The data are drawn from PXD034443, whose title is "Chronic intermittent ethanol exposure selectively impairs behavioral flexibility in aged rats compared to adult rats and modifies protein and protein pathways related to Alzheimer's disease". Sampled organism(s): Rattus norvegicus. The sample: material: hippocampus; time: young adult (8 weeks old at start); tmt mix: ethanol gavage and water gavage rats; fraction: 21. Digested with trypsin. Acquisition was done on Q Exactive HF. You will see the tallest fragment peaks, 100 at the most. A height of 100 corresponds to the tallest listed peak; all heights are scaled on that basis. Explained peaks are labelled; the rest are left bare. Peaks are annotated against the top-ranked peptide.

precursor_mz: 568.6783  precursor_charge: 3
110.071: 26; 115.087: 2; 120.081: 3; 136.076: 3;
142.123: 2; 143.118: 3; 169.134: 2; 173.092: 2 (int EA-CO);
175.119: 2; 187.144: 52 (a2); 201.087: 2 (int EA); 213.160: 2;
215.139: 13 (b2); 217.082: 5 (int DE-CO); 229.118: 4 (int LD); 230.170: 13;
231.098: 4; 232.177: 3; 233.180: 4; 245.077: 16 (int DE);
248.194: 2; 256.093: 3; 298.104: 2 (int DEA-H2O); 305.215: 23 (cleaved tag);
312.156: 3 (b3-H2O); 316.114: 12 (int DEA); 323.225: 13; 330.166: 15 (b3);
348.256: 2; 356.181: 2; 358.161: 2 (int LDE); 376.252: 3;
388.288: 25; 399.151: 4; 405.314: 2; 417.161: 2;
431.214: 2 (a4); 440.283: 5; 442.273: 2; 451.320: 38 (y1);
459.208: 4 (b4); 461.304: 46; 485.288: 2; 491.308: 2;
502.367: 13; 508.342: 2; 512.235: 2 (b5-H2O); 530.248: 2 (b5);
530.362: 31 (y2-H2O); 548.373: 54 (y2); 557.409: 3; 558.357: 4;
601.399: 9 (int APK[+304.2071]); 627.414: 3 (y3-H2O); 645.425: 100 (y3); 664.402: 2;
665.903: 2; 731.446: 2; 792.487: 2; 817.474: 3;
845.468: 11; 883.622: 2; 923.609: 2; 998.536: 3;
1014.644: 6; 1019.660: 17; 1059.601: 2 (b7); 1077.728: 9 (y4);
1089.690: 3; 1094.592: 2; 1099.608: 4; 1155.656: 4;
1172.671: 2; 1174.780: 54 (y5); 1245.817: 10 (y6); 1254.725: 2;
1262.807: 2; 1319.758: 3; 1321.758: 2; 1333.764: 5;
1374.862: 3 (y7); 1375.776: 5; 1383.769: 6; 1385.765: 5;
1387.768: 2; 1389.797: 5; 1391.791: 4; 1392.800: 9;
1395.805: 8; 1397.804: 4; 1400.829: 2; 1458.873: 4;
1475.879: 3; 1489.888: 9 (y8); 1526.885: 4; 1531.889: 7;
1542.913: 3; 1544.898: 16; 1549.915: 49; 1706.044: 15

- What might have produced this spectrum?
    TLDEAPK[+304.2071]PPK[+304.2071] (prob. 0.99)

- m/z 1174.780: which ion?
  m/z 1174.780 represents y5, namely the last 5 residues (PKPPK), charge 1+.